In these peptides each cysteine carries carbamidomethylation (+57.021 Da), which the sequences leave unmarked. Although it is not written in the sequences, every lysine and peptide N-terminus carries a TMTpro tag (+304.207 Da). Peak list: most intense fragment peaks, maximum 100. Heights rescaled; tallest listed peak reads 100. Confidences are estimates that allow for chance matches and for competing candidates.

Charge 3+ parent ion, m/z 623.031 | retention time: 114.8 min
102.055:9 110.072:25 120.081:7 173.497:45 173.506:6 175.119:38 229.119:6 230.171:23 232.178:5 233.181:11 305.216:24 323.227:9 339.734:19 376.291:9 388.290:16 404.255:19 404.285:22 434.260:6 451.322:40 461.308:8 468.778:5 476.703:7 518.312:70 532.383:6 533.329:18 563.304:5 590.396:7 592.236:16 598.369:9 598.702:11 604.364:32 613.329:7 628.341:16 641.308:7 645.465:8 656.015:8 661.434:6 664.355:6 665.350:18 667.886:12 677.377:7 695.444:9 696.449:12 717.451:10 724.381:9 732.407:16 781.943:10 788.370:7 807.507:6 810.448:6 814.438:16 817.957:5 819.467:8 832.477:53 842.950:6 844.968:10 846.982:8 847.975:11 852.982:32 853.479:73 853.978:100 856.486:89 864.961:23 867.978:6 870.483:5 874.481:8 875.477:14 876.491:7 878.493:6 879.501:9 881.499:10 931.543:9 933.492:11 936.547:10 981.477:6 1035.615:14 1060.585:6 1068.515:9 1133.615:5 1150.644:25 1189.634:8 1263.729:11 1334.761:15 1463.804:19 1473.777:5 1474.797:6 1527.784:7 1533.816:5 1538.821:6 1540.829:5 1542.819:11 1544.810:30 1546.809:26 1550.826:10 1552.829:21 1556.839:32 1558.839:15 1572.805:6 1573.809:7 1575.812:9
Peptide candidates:
  VEAIDVEEAKR, 99%
Calculated mass: 1866.0708 Da | Explained intensity: 32% | Species: Mus musculus
Interpreted peaks: 102.055 -> E immonium | 175.119 -> y1 | 305.216 -> tag ion | 339.734 -> y3++ | 376.291 -> a1 | 404.255 -> y4++ | 404.285 -> b1 | 468.778 -> y5++ | 518.312 -> y6++ | 533.329 -> b2 | 590.396 -> y2-NH3 | 604.364 -> b3 | 661.434 -> y3-NH3 | 667.886 -> y9++ | 717.451 -> b4 | 732.407 -> y10++ | 807.507 -> y4 | 832.477 -> b5 | 931.543 -> b6 | 936.547 -> y5 | 1035.615 -> y6 | 1060.585 -> b7 | 1133.615 -> y7-NH3 | 1150.644 -> y7 | 1189.634 -> b8 | 1263.729 -> y8 | 1334.761 -> y9 | 1463.804 -> y10

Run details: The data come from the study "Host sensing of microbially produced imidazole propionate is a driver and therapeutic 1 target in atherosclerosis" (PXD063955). The sample was prepared from Mus musculus. The peptides result from digestion with trypsin. How were the spectra acquired? On Orbitrap Fusion, using HCD.